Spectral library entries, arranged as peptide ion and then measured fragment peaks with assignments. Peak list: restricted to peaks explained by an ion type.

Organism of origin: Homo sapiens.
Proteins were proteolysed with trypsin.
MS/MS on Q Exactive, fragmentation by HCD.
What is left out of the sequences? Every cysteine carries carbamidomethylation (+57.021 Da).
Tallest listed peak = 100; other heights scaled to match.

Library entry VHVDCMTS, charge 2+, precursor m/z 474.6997
72.081	23 [immonium V]
74.061	100 [immonium T]
104.053	72 [immonium M]
106.050	57 [y1]
110.072	35 [immonium H]
133.043	10 [immonium C(cam)]
189.087	25 [y2-H2O]
207.098	37 [y2]
209.140	17 [a2]
237.135	70 [b2]
336.203	20 [b3]
375.135	10 [int VDC]
416.160	8 [y7-H2O^2+]
451.231	14 [b4]
512.191	11 [int HVDC]
583.266	8 [a5]
611.261	44 [b5]
742.301	8 [b6]
Confidence: 0.99

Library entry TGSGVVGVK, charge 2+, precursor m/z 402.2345
60.045	18 [immonium S]
72.081	29 [immonium V]
74.061	100 [a1]
84.081	9 [immonium K-NH3]
129.102	20 [y1-H2O]
130.086	15 [y1-NH3]
131.082	42 [a2]
147.113	27 [y1]
159.077	52 [b2]
226.118	4 [int SGV-H2O]
244.129	5 [int SGV]
246.181	12 [y2]
301.151	5 [int GSGV]
303.203	26 [y3]
313.187	6 [int GVVG]
342.705	12 [y8-H2O^2+]
501.339	4 [y5]
558.362	11 [y6]
645.392	12 [y7]
702.417	11 [y8]
Confidence: 0.99

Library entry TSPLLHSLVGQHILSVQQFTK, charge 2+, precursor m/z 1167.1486
211.144	33 [int PL]
324.228	32 [int PLL]
395.230	44 [y3]
399.225	58 [b4]
512.307	39 [b5]
523.287	46 [y4]
621.377	33 [a6]
649.369	64 [b6]
651.345	63 [y5]
736.402	50 [b7]
831.470	36 [b8-H2O]
837.448	91 [y7]
849.485	43 [b8]
911.503	34 [y16^2+]
912.006	51 [y16^2+ M+1]
948.549	68 [b9]
950.533	79 [y8]
1063.624	36 [y9]
1064.607	36 [y19-NH3^2+]
1073.116	55 [y19^2+]
1133.633	28 [b11]
1158.155	34 [precursor-H2O^2+]
1158.646	60 [precursor-NH3^2+]
1200.676	52 [y10]
1270.695	30 [b12]
1383.766	35 [b13]
1385.759	100 [y12]
1484.827	58 [y13]
1597.920	32 [y14]
1684.940	84 [y15]
1822.008	48 [y16]
Confidence: 0.99